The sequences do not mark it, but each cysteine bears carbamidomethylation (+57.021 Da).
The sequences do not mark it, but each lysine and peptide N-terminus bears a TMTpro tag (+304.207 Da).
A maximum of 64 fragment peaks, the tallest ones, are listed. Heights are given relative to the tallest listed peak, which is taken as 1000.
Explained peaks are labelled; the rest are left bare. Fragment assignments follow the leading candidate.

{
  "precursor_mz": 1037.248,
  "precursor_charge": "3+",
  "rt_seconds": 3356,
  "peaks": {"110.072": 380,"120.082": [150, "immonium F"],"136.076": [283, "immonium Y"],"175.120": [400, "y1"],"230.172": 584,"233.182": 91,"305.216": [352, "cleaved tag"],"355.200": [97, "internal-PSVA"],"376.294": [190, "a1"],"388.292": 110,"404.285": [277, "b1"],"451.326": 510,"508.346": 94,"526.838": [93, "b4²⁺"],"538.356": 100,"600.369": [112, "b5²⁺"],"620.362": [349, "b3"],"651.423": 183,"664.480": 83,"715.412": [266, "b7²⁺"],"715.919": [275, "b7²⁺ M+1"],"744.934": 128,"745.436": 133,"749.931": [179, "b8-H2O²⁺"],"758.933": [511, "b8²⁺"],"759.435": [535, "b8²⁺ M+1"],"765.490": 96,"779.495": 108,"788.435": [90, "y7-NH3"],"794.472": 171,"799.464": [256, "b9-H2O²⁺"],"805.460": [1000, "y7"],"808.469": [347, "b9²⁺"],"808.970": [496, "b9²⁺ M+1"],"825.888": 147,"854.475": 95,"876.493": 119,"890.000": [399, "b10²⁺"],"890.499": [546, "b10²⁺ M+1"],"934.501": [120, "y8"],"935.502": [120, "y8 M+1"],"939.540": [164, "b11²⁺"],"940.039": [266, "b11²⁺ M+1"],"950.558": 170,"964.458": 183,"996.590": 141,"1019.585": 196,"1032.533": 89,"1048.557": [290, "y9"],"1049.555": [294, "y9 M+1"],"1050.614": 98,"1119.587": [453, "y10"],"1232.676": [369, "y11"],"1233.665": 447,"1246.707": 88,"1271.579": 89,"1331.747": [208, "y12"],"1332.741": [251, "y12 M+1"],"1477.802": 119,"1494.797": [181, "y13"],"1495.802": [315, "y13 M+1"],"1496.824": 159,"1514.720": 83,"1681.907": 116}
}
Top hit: VTDKFTESVYVLANEPSVALYR, very strong, 99%
Intensity explained: 67% | Bond coverage: 14 of 21 | Source protein: BLOC-1-related complex subunit 8 (Borcs8, Q9D6Y4) | Protein positions: 13-34

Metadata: In terms of species, the sample is from Mus musculus. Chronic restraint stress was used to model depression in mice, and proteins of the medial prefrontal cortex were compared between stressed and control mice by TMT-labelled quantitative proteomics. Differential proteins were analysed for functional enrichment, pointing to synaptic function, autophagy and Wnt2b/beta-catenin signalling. Experimental condition: material: medial prefrontal cortex. Digestion: trypsin. The peptides were measured on Orbitrap Fusion Lumos.